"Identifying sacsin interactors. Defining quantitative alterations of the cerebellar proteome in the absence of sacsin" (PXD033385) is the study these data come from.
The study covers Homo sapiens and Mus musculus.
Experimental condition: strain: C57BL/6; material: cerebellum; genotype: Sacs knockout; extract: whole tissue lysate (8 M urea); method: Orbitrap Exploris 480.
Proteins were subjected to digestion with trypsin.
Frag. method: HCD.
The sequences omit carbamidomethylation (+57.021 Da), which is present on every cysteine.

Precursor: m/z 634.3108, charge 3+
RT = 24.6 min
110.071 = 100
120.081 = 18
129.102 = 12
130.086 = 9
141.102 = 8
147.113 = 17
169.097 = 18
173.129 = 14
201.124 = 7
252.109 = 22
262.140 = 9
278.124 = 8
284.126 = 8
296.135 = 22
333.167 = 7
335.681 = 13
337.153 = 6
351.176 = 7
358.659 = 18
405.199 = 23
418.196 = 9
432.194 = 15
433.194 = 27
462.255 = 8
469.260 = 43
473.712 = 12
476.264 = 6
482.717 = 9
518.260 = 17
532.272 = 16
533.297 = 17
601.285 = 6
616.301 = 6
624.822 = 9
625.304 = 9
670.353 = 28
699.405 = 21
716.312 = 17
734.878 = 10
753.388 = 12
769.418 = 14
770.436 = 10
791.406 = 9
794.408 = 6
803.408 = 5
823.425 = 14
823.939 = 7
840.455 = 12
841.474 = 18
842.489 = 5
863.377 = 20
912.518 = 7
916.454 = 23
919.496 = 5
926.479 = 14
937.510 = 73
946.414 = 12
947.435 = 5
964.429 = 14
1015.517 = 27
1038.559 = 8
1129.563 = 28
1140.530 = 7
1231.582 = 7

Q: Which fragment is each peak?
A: 110.071 is imm(H) | 937.510 is y9 | 469.260 is y9++ | 670.353 is y6 | 433.194 is b4 | 405.199 is a4 | 296.135 is b3 | 863.377 is b8 | 120.081 is imm(F) | 358.659 is b7++ | 169.097 is internal PA | 716.312 is b7 | 147.113 is y1 | 533.297 is y5 | 432.194 is b8++ | 964.429 is b9 | 173.129 is internal SL-CO | 823.425 is y8-NH3 | 769.418 is y7 | 335.681 is y6++ | 129.102 is y1-H2O | 840.455 is y8 | 473.712 is b9-H2O++ | 946.414 is b9-H2O | 734.878 is y14++ | 482.717 is b9++ | 262.140 is y2 | 130.086 is y1-NH3 | 141.102 is internal PA-CO | 284.126 is internal PAD | 1038.559 is y10 | 278.124 is b3-H2O | 462.255 is y4 | 201.124 is internal SL | 1231.582 is b12 | 616.301 is b12++ | 476.264 is internal PAVHA | 794.408 is y15-H2O++ | 601.285 is b6 | 919.496 is y9-H2O | 803.408 is y15++

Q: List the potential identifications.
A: ASHHPADFTPAVHASLDK
Conf.: fairly high, 90%
Also possible: none in contention

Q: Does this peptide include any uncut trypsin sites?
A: No missed sites.

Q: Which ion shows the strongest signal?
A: It is imm(H) at m/z 110.071: the immonium ion of histidine.